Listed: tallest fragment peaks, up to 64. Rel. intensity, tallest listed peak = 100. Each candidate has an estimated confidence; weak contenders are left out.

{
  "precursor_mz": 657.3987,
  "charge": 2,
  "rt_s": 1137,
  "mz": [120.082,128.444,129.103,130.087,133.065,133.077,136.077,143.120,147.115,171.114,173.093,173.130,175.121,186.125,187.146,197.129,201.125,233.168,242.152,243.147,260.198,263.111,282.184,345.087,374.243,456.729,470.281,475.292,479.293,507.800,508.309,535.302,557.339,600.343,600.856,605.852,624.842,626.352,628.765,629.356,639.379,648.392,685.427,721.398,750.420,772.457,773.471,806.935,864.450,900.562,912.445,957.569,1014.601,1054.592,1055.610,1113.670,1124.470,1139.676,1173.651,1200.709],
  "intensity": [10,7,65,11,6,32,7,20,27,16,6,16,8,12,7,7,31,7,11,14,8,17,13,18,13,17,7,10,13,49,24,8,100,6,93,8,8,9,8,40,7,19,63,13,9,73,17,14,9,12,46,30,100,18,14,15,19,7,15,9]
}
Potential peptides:
* LSVGGKSPLTGGIK	secure, 99%
Mods: none
Formula: C58H104N16O18
Calculated mass: 1312.7715 Da
Precursor mass error: +8.7 ppm
Matched intensity: 69%
Bonds covered: 11 of 13
Order taken from the database: P8-L9
Explained peaks: 147.115: y1 | 260.198: y2 | 374.243: y4 | 475.292: y5 | 685.427: y7 | 772.457: y8 | 900.562: y9 | 957.569: y10 | 479.293: y10 2+ | 1014.601: y11 | 507.800: y11 2+ | 1113.670: y12 | 557.339: y12 2+ | 1200.709: y13 | 600.856: y13 2+ | 201.125: b2 | 629.356: b7 | 1054.592: b12 | 129.103: y1-H2O | 130.087: y1-NH3 | 470.281: y10-H2O 2+ | 282.184: b3-H2O | 173.130: a2 | 648.392: prec-H2O 2+ | 143.120: internal GI-CO | 171.114: internal GI | 186.125: internal GK | 243.147: internal GGK

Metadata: The sample derives from Desulfofundulus sp. TPOSR. Experimental condition: strain: TPOSR (DSM 110707); genome: GCF_011393055.1; material: cells; treatment: methanol (20 mM) as electron donor; time: mid-exponential phase. Enzyme: trypsin. The fragmentation method was HCD, and the measurements were made on Orbitrap Exploris 480.